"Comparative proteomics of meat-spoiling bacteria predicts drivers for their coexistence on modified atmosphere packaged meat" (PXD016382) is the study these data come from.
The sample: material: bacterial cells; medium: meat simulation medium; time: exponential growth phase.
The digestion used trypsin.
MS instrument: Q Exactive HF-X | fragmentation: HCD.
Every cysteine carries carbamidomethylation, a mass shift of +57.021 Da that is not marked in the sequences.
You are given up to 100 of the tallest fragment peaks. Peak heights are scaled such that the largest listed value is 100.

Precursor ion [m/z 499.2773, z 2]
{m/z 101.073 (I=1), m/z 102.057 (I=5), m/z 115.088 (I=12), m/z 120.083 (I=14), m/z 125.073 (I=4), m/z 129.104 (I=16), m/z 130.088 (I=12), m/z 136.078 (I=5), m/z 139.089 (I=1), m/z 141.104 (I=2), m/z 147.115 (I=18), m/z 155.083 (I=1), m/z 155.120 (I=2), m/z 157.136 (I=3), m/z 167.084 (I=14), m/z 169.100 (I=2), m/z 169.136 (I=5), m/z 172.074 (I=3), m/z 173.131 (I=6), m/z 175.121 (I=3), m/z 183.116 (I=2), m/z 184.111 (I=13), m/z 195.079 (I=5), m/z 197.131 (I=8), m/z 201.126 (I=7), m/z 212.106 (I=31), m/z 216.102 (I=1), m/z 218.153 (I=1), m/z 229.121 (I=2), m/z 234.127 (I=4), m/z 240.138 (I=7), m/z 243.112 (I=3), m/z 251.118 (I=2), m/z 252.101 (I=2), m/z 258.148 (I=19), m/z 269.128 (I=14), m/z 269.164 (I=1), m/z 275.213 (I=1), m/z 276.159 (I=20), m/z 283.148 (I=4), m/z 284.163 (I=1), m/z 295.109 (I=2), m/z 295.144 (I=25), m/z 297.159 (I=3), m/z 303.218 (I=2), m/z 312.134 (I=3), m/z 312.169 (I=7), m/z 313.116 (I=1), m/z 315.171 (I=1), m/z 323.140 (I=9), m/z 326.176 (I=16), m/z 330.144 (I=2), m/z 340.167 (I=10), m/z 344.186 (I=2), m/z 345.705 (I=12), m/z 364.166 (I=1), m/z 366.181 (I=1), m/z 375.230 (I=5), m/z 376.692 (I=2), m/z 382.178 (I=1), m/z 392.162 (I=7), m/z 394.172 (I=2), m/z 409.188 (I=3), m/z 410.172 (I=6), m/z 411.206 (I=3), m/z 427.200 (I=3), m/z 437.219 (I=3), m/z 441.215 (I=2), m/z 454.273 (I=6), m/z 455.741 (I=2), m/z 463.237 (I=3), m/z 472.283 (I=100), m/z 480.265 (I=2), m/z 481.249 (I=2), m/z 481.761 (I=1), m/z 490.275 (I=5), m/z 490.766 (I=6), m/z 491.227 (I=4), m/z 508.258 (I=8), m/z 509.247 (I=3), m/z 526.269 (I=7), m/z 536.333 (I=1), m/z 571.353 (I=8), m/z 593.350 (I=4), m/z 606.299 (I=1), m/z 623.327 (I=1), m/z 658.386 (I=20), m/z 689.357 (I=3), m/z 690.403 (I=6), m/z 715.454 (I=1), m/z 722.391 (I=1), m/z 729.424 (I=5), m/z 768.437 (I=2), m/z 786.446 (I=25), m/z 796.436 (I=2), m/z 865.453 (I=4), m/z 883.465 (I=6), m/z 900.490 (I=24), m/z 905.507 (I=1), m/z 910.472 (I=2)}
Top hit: PNGASVPVEK (confidence 99%)
PTMs: none
Explained intensity: 70%
Termini: one end was not made by the enzyme
Ion assignments: y1 = 147.115, y2 = 276.159, y3 = 375.230, y4 = 472.283, y5 = 571.353, y6 = 658.386, y7 = 729.424, y8 = 786.446, y9 = 900.490, b2 = 212.106, b3 = 269.128, b4 = 340.167, b5 = 427.200, b6 = 526.269, b7 = 623.327, b8 = 722.391, y1-H2O = 129.104, y1-NH3 = 130.088, y2-H2O = 258.148, y4-H2O = 454.273, y8-H2O = 768.437, y9-NH3 = 883.465, b2-NH3 = 195.079, b3-H2O = 251.118, b3-NH3 = 252.101, b4-NH3 = 323.140, b5-H2O = 409.188, b5-NH3 = 410.172, b6-H2O = 508.258, b6-NH3 = 509.247, b7-NH3 = 606.299, a2 = 184.111, a4 = 312.169, parent-H2O++ = 490.275, parent-NH3++ = 490.766, internal VP-CO = 169.136, internal NG = 172.074, internal VP = 197.131, internal VE-CO = 201.126, internal GAS = 216.102, internal VE = 229.121, internal NGA = 243.112, internal SVP = 284.163, internal GASV = 315.171, internal PVE = 326.176, internal NGAS = 330.144, E immonium = 102.057